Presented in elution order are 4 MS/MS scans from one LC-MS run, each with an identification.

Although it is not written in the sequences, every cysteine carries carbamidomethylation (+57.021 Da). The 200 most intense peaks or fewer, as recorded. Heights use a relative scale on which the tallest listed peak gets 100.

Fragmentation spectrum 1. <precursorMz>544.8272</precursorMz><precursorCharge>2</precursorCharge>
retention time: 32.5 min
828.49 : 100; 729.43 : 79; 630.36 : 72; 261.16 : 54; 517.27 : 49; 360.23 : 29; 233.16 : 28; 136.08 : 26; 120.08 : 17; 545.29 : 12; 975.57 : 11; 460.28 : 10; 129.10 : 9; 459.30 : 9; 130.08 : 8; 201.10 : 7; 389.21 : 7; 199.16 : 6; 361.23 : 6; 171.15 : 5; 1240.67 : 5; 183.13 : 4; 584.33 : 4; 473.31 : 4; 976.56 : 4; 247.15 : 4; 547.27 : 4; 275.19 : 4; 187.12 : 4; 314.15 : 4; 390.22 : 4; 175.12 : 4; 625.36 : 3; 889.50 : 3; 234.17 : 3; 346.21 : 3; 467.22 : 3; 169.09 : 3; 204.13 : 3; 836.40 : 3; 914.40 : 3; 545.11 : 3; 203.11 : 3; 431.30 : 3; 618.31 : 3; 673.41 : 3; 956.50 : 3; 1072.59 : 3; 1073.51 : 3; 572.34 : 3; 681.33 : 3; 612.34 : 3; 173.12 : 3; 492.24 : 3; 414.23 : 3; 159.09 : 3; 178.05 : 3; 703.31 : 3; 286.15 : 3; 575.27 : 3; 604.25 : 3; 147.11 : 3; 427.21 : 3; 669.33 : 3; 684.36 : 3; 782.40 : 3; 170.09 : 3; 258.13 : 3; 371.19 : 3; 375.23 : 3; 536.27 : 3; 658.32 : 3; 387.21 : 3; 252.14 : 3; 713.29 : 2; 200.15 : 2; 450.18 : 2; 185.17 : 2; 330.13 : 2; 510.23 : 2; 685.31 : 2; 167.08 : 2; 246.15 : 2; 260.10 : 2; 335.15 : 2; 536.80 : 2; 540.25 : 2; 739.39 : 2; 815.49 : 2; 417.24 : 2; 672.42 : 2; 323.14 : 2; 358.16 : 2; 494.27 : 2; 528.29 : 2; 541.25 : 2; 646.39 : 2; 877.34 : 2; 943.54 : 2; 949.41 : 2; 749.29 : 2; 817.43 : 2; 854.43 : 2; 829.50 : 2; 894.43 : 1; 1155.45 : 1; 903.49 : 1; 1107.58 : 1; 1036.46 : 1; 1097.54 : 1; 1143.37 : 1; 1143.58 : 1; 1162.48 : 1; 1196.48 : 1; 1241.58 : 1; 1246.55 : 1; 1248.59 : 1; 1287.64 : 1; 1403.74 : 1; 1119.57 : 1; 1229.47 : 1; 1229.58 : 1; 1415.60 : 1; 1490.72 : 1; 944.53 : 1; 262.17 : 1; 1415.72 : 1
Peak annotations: 147.11 [y1]; 204.13 [y2]; 389.21 [y5]; 517.27 [y7]; 630.36 [y8]; 729.43 [y9]; 828.49 [y10]; 975.57 [y11]; 261.16 [b2]; 360.23 [b3]; 459.30 [b4]; 129.10 [y1-H2O]; 233.16 [a2]; 431.30 [a4]; 120.08 [imm(F)]; 234.17 [a2 isotope]; 361.23 [b3 isotope]; 829.50 [y10 isotope]
Proposed peptide: LFVVIGAGGAGK (99%)
Chemical formula: C51H85N13O13 | Calculated mass: 1087.6390 Da | Explained intensity: 61%

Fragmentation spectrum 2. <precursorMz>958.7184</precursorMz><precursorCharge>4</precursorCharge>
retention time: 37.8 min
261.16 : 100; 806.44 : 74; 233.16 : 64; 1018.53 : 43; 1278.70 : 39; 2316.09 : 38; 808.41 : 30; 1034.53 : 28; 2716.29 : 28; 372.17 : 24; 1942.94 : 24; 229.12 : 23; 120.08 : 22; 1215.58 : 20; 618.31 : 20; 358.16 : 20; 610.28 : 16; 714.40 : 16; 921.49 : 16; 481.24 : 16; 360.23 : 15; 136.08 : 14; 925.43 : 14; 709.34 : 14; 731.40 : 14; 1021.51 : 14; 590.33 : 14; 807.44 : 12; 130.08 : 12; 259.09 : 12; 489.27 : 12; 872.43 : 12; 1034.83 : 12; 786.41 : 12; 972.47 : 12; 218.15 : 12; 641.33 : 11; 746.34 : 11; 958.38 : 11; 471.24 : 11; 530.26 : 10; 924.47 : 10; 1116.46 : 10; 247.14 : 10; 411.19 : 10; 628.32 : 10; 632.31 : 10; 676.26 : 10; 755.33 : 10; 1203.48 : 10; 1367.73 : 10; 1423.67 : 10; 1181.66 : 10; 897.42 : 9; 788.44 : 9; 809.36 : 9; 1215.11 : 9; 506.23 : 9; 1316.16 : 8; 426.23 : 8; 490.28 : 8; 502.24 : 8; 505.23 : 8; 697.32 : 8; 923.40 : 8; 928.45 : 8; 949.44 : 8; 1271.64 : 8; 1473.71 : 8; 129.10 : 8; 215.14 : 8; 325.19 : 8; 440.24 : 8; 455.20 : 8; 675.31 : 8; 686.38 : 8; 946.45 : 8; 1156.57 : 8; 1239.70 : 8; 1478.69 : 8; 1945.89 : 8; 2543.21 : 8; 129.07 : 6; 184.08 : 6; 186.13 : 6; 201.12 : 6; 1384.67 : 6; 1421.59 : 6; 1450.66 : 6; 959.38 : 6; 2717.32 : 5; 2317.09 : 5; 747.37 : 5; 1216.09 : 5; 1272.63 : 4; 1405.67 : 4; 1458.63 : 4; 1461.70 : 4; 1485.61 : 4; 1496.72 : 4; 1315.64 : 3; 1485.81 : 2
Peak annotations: 218.15 [y2]; 806.44 [y7]; 1018.53 [y9]; 1473.71 [y14]; 1942.94 [y18]; 1021.51 [y19 2+]; 2316.09 [y21]; 1271.64 [y23 2+]; 2716.29 [y25]; 261.16 [b2]; 360.23 [b3]; 489.27 [b4]; 618.31 [b5]; 731.40 [b6]; 129.10 [y1-H2O]; 201.12 [y2-NH3]; 788.44 [y7-H2O]; 1478.69 [y27-NH3 2+]; 1272.63 [b12-H2O]; 233.16 [a2]; 325.19 [internal-PNL]; 372.17 [internal-EEL]; 505.23 [internal-FVEE]; 120.08 [imm(F)]; 807.44 [y7 isotope]; 2317.09 [y21 isotope]
Proposed peptide: IFVEELGAQESSLLNCVPKEDFGGGHPDPNLTYAK (90%)
Chemical formula: C170H259N43O56S | Calculated mass: 3830.8462 Da | Explained intensity: 43% | From protein: phosphoglucomutase (alpha-D-glucose-1,6-bisphosphate-dependent) (E5676_scaffold426G00420, A0A5D3E3W5) | Position in protein: 241-275

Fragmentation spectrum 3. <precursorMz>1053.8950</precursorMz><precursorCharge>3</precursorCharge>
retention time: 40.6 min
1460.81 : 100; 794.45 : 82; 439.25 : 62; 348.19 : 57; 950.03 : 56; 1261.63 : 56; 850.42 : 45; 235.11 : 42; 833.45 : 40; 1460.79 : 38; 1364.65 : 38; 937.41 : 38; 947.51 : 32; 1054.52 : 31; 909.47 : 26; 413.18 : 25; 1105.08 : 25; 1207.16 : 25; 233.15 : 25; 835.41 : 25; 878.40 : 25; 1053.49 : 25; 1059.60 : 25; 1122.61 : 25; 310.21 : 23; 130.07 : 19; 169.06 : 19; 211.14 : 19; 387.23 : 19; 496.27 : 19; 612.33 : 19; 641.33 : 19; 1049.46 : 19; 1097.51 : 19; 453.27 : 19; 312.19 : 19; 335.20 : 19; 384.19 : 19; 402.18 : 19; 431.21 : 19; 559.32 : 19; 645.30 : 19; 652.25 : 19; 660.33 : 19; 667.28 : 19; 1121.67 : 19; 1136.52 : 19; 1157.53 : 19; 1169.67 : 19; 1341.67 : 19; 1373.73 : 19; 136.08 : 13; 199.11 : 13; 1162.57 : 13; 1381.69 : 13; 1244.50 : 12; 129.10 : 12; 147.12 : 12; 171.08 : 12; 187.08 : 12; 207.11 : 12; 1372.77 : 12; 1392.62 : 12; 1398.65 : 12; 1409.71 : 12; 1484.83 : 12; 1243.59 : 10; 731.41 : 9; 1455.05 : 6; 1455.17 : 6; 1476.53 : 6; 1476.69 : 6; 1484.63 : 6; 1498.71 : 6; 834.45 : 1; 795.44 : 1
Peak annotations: 794.45 [y7]; 909.47 [y8]; 1460.81 [y13]; 795.44 [y14 2+]; 950.03 [y17 2+]; 235.11 [b2]; 348.19 [b3]; 878.40 [b7]; 1049.46 [b9]; 1162.57 [b10]; 1261.63 [b11]; 129.10 [y1-H2O]; 496.27 [y9-NH3 2+]; 1243.59 [b11-H2O]; 1341.67 [b12-NH3]; 207.11 [a2]; 310.21 [internal-LVP]; 402.18 [internal-ICQ]; 439.25 [internal-PIVE]; 453.27 [internal-PEIL]; 136.08 [imm(Y)]
Proposed peptide: YAIICQENGLVPIVEPEILVDGPHDIKK (90%)
Chemical formula: C143H231N35O43S | Calculated mass: 3158.6686 Da | Explained intensity: 40% | From protein: Fructose-bisphosphate aldolase (E5676_scaffold202G001050, A0A5D3C653) | Position in protein: 169-196

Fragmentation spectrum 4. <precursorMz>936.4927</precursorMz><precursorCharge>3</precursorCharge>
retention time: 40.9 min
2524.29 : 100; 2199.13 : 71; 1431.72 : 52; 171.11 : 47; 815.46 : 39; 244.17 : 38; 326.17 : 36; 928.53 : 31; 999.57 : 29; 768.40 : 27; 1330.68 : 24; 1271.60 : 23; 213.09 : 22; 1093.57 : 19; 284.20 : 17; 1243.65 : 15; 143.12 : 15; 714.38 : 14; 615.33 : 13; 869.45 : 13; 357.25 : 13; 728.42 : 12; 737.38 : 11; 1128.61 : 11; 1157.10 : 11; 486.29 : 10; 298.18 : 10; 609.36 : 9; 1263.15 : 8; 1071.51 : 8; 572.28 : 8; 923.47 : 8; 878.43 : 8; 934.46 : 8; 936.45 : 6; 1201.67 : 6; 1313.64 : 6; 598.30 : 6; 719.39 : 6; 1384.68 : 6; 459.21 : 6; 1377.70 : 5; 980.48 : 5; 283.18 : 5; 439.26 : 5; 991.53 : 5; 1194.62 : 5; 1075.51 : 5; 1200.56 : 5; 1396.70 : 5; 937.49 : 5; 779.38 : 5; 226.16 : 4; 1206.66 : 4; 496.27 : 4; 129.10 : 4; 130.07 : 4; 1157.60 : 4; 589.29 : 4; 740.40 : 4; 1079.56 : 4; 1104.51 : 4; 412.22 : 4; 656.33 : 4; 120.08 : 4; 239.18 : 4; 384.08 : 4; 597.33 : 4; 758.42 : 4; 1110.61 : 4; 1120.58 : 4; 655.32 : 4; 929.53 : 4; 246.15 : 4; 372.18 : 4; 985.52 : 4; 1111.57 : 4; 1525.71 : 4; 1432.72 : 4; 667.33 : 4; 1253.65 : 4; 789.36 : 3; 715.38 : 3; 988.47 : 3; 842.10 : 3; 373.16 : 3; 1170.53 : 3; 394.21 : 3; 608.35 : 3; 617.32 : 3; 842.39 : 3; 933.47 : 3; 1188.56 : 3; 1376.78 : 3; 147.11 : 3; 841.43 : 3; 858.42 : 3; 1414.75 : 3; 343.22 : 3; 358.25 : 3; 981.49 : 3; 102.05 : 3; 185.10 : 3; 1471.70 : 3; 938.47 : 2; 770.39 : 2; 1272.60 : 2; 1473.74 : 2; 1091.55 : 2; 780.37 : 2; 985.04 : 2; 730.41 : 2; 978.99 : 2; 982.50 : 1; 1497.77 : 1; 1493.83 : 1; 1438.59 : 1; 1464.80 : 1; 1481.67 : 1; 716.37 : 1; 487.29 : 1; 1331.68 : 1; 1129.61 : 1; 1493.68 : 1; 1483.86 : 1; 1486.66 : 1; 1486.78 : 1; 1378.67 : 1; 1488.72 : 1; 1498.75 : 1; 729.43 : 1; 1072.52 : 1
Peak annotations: 147.11 [y1]; 244.17 [y2]; 357.25 [y3]; 486.29 [y4]; 615.33 [y5]; 728.42 [y6]; 815.46 [y7]; 928.53 [y8]; 999.57 [y9]; 1128.61 [y10]; 1243.65 [y11]; 1330.68 [y12]; 1431.72 [y13]; 716.37 [y13 2+]; 2199.13 [y20]; 2524.29 [y23]; 842.10 [y23 3+]; 171.11 [b2]; 284.20 [b3]; 496.27 [b5]; 609.36 [b6]; 1206.66 [b11]; 1376.78 [b13]; 129.10 [y1-H2O]; 226.16 [y2-H2O]; 597.33 [y5-H2O]; 598.30 [y5-NH3]; 1110.61 [y10-H2O]; 1111.57 [y10-NH3]; 1313.64 [y12-NH3]; 1091.55 [y20-NH3 2+]; 1253.65 [y23-H2O 2+]; 730.41 [b14-H2O 2+]; 143.12 [a2]; 213.09 [internal-PD]; 326.17 [internal-IPD]; 372.18 [internal-LEE]; 439.26 [internal-IPDI]; 655.32 [internal-PGKEWG]; 102.05 [imm(E)]; 358.25 [y3 isotope]; 487.29 [y4 isotope]; 729.43 [y6 isotope]; 929.53 [y8 isotope]; 1129.61 [y10 isotope]; 1331.68 [y12 isotope]; 1432.72 [y13 isotope]
Proposed peptide: AVIPDIPGKEWGITSDEALSLEELPK (99%)
Chemical formula: C127H203N29O42 | Calculated mass: 2806.4640 Da | Explained intensity: 63% | From protein: Glutathione reductase (E5676_scaffold434G002600, A0A5A7U178) | Position in protein: 176-201

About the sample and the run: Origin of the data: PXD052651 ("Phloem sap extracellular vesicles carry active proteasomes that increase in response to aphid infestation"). Species sampled: Cucumis melo var. momordica. The study characterises the proteome of extracellular vesicles isolated from melon phloem sap and asks how it changes in response to aphid infestation. Vesicle samples from aphid-infested and non-infested plants were analysed; each run holds two pooled samples, with two runs per condition. Phloem sap EVs purified, processed by automated SP3 on carboxylate magnetic beads, trypsin digested; nanoLC C18 60 min gradient on TripleTOF 6600plus, data-dependent acquisition. Experimental condition: material: phloem sap extracellular vesicles. Cleavage enzyme: trypsin. Mass spectrometer: TripleTOF 5600.